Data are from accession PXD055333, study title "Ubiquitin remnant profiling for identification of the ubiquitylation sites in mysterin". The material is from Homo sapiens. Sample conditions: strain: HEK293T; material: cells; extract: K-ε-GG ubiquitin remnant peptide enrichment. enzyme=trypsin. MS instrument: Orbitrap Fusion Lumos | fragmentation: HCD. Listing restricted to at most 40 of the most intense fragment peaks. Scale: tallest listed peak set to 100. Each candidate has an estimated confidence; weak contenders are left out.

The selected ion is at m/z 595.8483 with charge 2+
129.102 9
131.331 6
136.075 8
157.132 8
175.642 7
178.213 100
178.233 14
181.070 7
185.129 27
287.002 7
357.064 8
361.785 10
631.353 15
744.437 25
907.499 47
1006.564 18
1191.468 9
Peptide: LAVYIDK[+114.0429]VR
Match probability: 99%
Other candidates: n/a
Mods: a diglycine remnant of ubiquitin on K7
Formula: C54H91N15O15
Calculated mass: 1189.6819 Da
Precursor mass error: +0.1 ppm
Matched intensity: 46%
Bond coverage: 4 of 8
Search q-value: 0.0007
Organism: Homo sapiens
Precursor neutral mass: 1189.682 Da
Fragment assignments: 631.353 (y4) | 744.437 (y5) | 907.499 (y6) | 1006.564 (y7) | 185.129 (b2) | 157.132 (a2) | 136.075 (Y immonium)